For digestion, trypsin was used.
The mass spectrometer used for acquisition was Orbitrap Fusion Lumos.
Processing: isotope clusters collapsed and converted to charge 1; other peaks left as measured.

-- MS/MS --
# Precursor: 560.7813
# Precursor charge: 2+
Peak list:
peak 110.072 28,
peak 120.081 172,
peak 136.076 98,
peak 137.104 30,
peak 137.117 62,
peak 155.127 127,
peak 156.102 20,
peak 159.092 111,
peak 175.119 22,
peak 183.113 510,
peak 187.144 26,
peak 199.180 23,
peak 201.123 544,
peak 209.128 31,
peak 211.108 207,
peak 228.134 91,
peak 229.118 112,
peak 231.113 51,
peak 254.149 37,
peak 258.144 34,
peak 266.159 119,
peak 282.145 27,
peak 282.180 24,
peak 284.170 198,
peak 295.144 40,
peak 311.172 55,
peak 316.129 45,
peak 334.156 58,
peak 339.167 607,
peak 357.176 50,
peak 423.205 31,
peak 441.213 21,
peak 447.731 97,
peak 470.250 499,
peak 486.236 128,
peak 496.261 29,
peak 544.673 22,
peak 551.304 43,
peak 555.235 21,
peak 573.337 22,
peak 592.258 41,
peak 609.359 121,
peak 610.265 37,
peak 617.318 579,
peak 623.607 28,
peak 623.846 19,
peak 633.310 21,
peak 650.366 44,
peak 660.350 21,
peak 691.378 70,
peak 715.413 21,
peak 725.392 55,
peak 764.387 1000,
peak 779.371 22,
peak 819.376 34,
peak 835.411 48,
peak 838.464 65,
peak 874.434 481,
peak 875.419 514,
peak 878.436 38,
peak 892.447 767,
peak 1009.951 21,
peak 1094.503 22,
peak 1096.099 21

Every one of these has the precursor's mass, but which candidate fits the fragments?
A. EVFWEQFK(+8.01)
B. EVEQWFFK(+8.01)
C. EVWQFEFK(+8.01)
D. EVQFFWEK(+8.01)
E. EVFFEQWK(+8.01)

The answer is D, EVQFFWEK(+8.01). Matched b and y ions per candidate: 5 for A, 5 for B, 5 for C, 9 for D and 4 for E.

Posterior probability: 99%
Ion assignments:
764.387: y5+
892.447: y6+
339.167: b3-H2O+
617.318: y4+
201.123: a2+
875.419: y6-NH3+
470.250: y3+
874.434: y6-H2O+
211.108: b2-H2O+
284.170: y2+
120.081: imm. F
486.236: b4-H2O+
155.127: y1+
266.159: y2-H2O+
229.118: b2+
159.092: imm. W
228.134: int. VQ
137.117: y1-H2O+
334.156: int. FW
357.176: b3+
316.129: int. WE
295.144: int. FF
610.265: int. FFWE
819.376: b6-H2O+
423.205: int. QFF
496.261: y7++
633.310: b5-H2O+